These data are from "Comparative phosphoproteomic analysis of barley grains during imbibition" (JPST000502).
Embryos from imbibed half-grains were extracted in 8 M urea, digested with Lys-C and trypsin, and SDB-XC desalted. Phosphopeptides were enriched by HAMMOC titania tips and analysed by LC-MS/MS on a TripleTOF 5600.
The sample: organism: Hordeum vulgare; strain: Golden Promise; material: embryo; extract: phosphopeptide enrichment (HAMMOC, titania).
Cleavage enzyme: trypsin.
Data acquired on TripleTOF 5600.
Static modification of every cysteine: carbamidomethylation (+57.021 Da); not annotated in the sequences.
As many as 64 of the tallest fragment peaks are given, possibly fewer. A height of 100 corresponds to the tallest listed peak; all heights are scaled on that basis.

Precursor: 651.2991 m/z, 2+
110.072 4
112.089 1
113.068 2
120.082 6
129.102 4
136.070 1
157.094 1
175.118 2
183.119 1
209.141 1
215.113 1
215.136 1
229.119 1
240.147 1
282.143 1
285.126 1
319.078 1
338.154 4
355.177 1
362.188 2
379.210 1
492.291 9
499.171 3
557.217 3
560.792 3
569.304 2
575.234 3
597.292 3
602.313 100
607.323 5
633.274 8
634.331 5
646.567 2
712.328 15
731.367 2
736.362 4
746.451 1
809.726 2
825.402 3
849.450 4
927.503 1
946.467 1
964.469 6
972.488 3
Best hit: T(+79.97)RDLEDLFGR
Estimated confidence: very high, 99%
Mods: phosphorylation on T1 | Formula: C52H85N16O21P | Calculated mass: 1300.5813 Da | Error: +1.8 ppm | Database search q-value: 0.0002 | Measured neutral mass: 1300.584 Da
Peak identities:
ion	m/z
y1	175.118
y3	379.210
y4	492.291
y5	607.323
y6	736.362
y7	849.450
y8	964.469
y9^2	560.792
y2-NH3	215.113
y3-NH3	362.188
y8-H2O	946.467
b2-H3PO4	240.147
b3-H3PO4	355.177
b5-H3PO4	597.292
b6-H3PO4	712.328
b7-H3PO4	825.402
b8-H3PO4	972.488
prec-H3PO4^2	602.313
DL internal	229.119
immonium F	120.082